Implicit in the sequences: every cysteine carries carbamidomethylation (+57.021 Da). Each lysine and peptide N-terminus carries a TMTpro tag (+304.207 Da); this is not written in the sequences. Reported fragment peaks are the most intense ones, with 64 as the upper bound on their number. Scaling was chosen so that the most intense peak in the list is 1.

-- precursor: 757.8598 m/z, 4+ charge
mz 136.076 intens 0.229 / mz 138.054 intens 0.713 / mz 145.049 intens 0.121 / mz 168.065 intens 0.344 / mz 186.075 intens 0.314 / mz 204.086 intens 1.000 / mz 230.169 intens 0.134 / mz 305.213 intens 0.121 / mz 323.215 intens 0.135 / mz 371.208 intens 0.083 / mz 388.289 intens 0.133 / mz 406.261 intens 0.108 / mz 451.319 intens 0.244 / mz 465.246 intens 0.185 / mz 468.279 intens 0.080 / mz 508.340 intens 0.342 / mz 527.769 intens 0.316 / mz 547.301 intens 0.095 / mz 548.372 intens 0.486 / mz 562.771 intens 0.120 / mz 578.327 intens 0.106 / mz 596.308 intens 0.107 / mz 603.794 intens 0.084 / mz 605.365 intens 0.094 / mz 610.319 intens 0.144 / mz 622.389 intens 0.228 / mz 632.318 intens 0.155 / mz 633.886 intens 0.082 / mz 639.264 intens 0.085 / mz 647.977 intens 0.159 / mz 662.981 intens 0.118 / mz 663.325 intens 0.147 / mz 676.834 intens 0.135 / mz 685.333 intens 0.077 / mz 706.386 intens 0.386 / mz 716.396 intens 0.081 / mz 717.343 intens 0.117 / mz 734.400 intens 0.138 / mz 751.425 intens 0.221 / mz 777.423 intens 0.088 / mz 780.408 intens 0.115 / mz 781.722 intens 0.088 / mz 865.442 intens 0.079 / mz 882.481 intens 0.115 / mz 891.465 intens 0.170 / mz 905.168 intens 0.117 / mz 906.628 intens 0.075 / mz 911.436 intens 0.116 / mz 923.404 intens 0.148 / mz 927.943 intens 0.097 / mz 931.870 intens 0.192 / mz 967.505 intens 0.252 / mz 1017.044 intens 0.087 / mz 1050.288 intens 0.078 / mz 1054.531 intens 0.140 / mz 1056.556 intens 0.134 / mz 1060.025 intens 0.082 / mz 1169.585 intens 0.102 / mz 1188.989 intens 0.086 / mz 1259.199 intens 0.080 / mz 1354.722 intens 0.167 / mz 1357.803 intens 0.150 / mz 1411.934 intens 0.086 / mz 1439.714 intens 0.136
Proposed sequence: CIQAN[Glycan:HexNAc2Hex3]YSLMENGK (very likely)
Modified residues: an N-glycan of composition HexNAc2Hex3 on N5 | Elemental formula: C113[13C]14H208N22[15N]4O53S2 | Theoretical neutral mass: 3027.4173 Da | Error: -2.4 ppm | Protein: Apolipoprotein D (APOD, P05090) | Organism: Homo sapiens
Peak annotations:
136.08 immonium Y
138.05 ox HexNAc fragment
168.07 ox HexNAc-2H2O
186.08 ox HexNAc-H2O
204.09 ox HexNAc
305.21 tag ion
451.32 y1
465.25 b1
508.34 y2
578.33 b2
676.83 Y3 4+
706.39 b3
717.34 Y4 4+
734.40 y4-NH3
751.43 y4
777.42 b4
865.44 y5-NH3
891.47 b5
1054.53 b6

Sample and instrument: Material from Homo sapiens was analysed. The peptides result from digestion with trypsin. Note that the data were acquired on Orbitrap Astral with HCD fragmentation.